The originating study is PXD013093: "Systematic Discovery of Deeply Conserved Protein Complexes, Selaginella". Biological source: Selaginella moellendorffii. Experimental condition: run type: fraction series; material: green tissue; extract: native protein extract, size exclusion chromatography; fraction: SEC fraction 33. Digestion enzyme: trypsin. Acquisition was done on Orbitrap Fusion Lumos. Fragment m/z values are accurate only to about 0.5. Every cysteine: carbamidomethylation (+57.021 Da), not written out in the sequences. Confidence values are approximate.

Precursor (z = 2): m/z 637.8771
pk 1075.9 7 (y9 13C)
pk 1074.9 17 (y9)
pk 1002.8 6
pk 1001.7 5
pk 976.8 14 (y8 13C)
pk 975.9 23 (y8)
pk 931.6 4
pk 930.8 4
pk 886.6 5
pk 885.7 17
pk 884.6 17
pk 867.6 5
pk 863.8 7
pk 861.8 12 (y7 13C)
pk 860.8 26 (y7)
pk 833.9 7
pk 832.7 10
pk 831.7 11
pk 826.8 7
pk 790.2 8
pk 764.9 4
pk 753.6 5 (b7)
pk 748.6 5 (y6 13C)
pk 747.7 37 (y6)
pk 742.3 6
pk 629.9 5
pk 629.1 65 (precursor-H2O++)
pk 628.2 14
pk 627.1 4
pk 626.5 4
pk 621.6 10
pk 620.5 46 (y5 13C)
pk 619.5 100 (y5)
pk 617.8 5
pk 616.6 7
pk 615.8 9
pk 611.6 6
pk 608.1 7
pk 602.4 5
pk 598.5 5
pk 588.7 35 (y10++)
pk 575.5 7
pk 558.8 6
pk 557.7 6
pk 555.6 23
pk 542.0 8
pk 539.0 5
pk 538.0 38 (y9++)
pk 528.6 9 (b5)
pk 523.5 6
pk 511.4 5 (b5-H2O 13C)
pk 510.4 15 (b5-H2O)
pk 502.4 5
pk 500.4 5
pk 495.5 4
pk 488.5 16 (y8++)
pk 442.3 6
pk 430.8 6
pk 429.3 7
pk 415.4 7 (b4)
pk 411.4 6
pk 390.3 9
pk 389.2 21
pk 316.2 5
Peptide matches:
#1 VTVDLKPFSIR (confident, 99%)
PTMs: none
Formula: C59H99N15O16
Calculated mass: 1273.7394 Da
Intensity explained: 59%
Bond coverage: 7 of 10
Residues whose order the peaks leave open: F8-R11